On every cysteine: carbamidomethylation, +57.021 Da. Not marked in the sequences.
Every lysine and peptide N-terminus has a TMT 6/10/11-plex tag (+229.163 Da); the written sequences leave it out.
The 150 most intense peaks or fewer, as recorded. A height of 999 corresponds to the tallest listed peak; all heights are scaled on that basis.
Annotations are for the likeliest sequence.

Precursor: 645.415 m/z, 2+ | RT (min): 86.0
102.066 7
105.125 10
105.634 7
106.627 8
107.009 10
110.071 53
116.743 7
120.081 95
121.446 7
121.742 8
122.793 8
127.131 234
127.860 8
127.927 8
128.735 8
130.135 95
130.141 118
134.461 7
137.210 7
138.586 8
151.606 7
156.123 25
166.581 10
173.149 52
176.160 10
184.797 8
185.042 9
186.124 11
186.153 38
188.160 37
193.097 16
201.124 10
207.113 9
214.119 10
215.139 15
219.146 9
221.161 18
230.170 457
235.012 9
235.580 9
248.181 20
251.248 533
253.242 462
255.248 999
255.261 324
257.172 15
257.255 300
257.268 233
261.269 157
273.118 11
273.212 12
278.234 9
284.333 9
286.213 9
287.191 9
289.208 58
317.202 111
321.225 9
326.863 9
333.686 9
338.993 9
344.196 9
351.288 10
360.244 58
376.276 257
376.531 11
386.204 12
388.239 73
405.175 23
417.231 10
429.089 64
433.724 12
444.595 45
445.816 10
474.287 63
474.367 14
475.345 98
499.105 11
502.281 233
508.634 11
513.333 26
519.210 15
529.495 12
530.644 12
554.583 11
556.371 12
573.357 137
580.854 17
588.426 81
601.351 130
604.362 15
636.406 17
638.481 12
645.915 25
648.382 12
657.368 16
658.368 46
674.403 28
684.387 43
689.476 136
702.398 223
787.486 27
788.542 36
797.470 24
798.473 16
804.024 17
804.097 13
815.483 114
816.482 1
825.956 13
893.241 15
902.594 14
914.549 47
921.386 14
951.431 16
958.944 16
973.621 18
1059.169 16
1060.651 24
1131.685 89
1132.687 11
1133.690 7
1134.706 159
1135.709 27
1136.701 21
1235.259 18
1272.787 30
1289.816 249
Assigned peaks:
127.13	tag reporter
130.14	tag reporter
130.14	tag reporter
230.17	tag ion
289.21	a1
317.20	b1
360.24	a2
376.28	y1
386.20	int ANVT
388.24	b2
474.29	a3
475.35	y2
502.28	b3
573.36	a4
588.43	y3
601.35	b4
636.41	precursor-H2O²⁺
674.40	a5
684.39	b5-H2O
689.48	y4
702.40	b5
787.49	a6
788.54	y5
797.47	b6-H2O
798.47	b6-H2O M+1
815.48	b6
816.48	b6 M+1
902.59	y6
914.55	b7
973.62	y7
1289.82	precursor
Possible sequences:
- SANVTLVK (confidence 99%)
Modified residues: only the fixed ones | Explained intensity: 41% | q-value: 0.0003 | Taxon: Cyprinodon variegatus

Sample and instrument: Organism(s): Cyprinodon variegatus. Recorded for this sample: run type: fraction series; material: liver; sex: male; TMT mix: 5 ethinyl estradiol 100 ng/L pools and 5 solvent control (DMSO) pools; time: 7 days exposure. Peptides were generated by digestion with trypsin. The spectra were recorded on LTQ Orbitrap Elite.